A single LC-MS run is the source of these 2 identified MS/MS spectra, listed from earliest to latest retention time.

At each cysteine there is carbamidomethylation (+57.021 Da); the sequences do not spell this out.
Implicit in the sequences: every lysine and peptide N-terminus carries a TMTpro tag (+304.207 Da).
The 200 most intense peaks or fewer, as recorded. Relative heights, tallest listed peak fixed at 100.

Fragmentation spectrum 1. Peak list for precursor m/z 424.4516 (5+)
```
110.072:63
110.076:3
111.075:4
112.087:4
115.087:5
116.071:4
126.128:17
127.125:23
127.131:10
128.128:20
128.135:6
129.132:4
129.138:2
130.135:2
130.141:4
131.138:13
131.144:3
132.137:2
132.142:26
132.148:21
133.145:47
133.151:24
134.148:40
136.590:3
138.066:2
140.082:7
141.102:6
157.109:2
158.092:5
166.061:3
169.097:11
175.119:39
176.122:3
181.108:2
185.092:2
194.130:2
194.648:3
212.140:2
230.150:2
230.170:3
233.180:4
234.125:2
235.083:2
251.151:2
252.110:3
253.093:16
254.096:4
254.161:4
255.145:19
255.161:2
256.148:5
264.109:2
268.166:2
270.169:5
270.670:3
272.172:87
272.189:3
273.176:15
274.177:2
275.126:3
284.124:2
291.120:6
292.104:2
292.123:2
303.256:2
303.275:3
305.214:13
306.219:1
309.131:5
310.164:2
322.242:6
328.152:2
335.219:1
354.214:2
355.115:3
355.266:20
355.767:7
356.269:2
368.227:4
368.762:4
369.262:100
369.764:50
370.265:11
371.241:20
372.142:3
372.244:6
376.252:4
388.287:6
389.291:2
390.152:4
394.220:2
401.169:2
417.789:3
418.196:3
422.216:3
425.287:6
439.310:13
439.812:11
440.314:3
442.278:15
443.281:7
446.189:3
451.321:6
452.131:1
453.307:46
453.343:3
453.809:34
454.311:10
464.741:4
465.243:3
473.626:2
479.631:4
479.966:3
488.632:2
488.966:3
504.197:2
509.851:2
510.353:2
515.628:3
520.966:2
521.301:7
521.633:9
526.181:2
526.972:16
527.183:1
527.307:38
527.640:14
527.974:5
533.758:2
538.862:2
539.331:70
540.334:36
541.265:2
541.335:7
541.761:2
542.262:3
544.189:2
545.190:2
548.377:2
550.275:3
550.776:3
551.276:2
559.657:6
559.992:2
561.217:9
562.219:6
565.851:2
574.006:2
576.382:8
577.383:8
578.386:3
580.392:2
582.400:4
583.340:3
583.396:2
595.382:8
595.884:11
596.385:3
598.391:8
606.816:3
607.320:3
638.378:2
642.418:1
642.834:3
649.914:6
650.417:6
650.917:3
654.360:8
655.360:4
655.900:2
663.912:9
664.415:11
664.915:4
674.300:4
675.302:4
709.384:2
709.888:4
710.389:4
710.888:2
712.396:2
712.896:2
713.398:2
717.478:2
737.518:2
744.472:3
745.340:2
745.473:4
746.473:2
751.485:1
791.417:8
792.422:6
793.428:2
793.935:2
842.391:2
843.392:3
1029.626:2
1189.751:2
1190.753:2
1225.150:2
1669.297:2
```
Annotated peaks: 110.072: imm H | 111.075: imm H iso1 | 112.087: imm R-NH3 | 126.128: tag reporter | 127.125: tag reporter | 127.131: tag reporter | 128.128: tag reporter | 128.135: tag reporter | 129.132: tag reporter | 129.138: tag reporter | 130.135: tag reporter | 130.141: tag reporter | 131.138: tag reporter | 131.144: tag reporter | 132.137: tag reporter | 132.142: tag reporter | 132.148: tag reporter | 133.145: tag reporter | 133.151: tag reporter | 134.148: tag reporter | 136.590: y2^2 | 141.102: internal PA-CO | 157.109: y1-H2O | 158.092: y1-NH3 | 169.097: internal PA | 175.119: y1 | 176.122: y1 iso1 | 252.110: internal NH | 253.093: internal HD | 254.096: internal HD iso1 | 254.161: y2-H2O | 255.145: y2-NH3 | 256.148: y2-NH3 iso1 | 268.166: internal PAV | 270.169: y5^2 | 270.670: y5^2 iso1 | 272.172: y2 | 273.176: y2 iso1 | 274.177: y2 iso2 | 275.126: internal HH | 284.124: internal DPA | 305.214: cleaved tag | 306.219: cleaved tag iso1 | 309.131: internal GNH | 310.164: y8^3 | 354.214: y3-NH3 | 369.262: b1^2 | 369.764: b1^2 iso1 | 370.265: b1^2 iso2 | 371.241: y3 | 372.244: y3 iso1 | 390.152: internal HHD | 417.789: b2^2 | 422.216: internal LGNH | 442.278: y4 | 443.281: y4 iso1 | 446.189: internal GNHH | 453.307: b3^2 | 453.809: b3^2 iso1 | 454.311: b3^2 iso2 | 464.741: y8^2 | 465.243: y8^2 iso1 | 488.632: b8^3 | 488.966: b8^3 iso1 | 504.197: internal NHHD | 509.851: b4^2 | 510.353: b4^2 iso1 | 526.972: b9^3 | 527.307: b9^3 iso1 | 527.640: b9^3 iso2 | 527.974: b9^3 iso3 | 539.331: y5 | 540.334: y5 iso1 | 541.265: y10-H2O^2 | 541.335: y5 iso2 | 550.275: y10^2 | 550.776: y10^2 iso1 | 551.276: y10^2 iso2 | 595.382: b6^2 | 595.884: b6^2 iso1 | 596.385: b6^2 iso2 | 606.816: y11^2 | 607.320: y11^2 iso1 | 654.360: y6 | 655.360: y6 iso1 | 663.912: b7^2 | 664.415: b7^2 iso1 | 664.915: b7^2 iso2 | 737.518: b1 | 791.417: y7 | 792.422: y7 iso1 | 793.428: y7 iso2 | 1189.751: b6 | 1190.753: b6 iso1
Suggested sequence: KPALGNHHDPAVPR via the M+1 peak
Conf.: almost certain, 99%
Formula: C82[13C]14H155N25[15N]4O24
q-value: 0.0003

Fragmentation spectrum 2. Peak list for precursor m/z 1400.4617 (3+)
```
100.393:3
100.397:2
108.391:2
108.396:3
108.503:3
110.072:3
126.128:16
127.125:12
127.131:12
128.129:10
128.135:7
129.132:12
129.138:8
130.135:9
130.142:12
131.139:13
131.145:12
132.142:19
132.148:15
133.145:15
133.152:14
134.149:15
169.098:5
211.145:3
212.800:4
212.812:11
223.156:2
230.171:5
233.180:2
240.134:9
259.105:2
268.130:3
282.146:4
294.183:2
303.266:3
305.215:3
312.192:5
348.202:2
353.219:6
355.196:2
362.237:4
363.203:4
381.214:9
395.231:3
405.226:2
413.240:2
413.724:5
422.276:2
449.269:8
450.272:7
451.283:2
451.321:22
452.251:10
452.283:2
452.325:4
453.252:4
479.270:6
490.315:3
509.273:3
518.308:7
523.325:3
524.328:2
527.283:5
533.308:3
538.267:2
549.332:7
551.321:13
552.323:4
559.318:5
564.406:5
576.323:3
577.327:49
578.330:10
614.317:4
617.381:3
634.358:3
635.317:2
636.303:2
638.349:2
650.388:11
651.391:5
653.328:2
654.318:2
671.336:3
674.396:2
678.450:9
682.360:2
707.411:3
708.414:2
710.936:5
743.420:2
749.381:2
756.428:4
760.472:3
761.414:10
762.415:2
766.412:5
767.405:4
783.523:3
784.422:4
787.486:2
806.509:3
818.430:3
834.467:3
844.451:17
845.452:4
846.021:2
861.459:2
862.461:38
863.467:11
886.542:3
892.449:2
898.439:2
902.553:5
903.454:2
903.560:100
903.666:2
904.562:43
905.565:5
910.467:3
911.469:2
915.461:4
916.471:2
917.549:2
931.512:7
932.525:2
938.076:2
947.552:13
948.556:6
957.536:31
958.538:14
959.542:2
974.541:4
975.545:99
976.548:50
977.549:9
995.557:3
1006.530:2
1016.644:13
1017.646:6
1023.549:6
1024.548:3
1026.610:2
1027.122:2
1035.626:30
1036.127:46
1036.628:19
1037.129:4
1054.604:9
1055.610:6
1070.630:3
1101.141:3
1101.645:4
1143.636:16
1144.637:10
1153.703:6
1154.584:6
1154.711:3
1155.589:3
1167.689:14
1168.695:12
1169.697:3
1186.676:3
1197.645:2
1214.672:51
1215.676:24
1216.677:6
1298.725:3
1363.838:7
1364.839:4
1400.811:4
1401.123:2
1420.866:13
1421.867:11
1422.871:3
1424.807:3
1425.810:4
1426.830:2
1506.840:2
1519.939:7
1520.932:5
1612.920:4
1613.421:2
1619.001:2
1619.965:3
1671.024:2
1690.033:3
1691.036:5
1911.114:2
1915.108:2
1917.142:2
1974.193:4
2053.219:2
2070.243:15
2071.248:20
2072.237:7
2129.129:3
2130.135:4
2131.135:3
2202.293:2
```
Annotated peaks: 110.072: imm H | 126.128: tag reporter | 127.125: tag reporter | 127.131: tag reporter | 128.129: tag reporter | 128.135: tag reporter | 129.132: tag reporter | 129.138: tag reporter | 130.135: tag reporter | 130.142: tag reporter | 131.139: tag reporter | 131.145: tag reporter | 132.142: tag reporter | 132.148: tag reporter | 133.145: tag reporter | 133.152: tag reporter | 134.149: tag reporter | 169.098: internal PA | 211.145: internal IP | 240.134: internal PAA | 259.105: internal NSG | 282.146: internal PPS | 294.183: internal TIP-H2O | 305.215: cleaved tag | 312.192: internal TIP | 348.202: internal PLH | 353.219: internal IPAA | 355.196: internal PSVA | 362.237: b1 | 381.214: internal PPSV | 405.226: internal GPLH | 413.240: internal PLTT | 449.269: b2 | 450.272: internal PAAPL | 451.321: y1 | 452.251: internal PPSVA | 452.325: y1 iso1 | 453.252: internal PPSVA iso1 | 527.283: internal PLTTN | 549.332: a3 | 551.321: internal PAAPLT | 552.323: internal PAAPLT iso1 | 559.318: b3-H2O | 564.406: y2 | 577.327: b3 | 578.330: b3 iso1 | 614.317: internal PLTTNS | 678.450: y3 | 710.936: y10^2 | 760.472: y11^2 | 761.414: b5 | 762.415: b5 iso1 | 806.509: y4 | 834.467: a6 | 844.451: b6-H2O | 845.452: b6-H2O iso1 | 862.461: b6 | 863.467: b6 iso1 | 886.542: y5-NH3 | 903.560: y5 | 904.562: y5 iso1 | 905.565: y5 iso2 | 947.552: a7 | 948.556: a7 iso1 | 957.536: b7-H2O | 958.538: b7-H2O iso1 | 959.542: b7-H2O iso2 | 975.545: b7 | 976.548: b7 iso1 | 977.549: b7 iso2 | 1016.644: y6 | 1017.646: y6 iso1 | 1035.626: y17^2 | 1036.127: y17^2 iso1 | 1036.628: y17^2 iso2 | 1037.129: y17^2 iso3 | 1101.141: y18^2 | 1101.645: y18^2 iso1 | 1143.636: b9 | 1144.637: b9 iso1 | 1153.703: y7 | 1154.711: y7 iso1 | 1186.676: a10 | 1197.645: b10-NH3 | 1214.672: b10 | 1215.676: b10 iso1 | 1216.677: b10 iso2 | 1363.838: y9 | 1364.839: y9 iso1 | 1420.866: y10 | 1421.867: y10 iso1 | 1422.871: y10 iso2 | 1424.807: b12 | 1425.810: b12 iso1 | 1519.939: y11 | 1520.932: y11 iso1 | 1619.001: y12 | 1690.033: y13 | 1691.036: y13 iso1 | 2053.219: y17-NH3 | 2070.243: y17 | 2071.248: y17 iso1 | 2072.237: y17 iso2 | 2129.129: b19 | 2130.135: b19 iso1 | 2131.135: b19 iso2
Suggested sequence: GSQPSTIPAAPLTTNSGLMPPSVAVVGPLHIPQNIK via the M+1 peak
Conf.: highly likely, 95%
Formula: C176[13C]14H315N45[15N]4O54S
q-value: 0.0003

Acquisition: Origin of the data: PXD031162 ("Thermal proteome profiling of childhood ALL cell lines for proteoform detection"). Organism: Homo sapiens. Conditions of this sample: material: cells; health: childhood B cell precursor acute lymphoblastic leukemia; extract: soluble protein after heat treatment; fraction: 57. Cleavage enzyme: trypsin. Fragmentation was carried out by HCD, with Q Exactive HF as the instrument.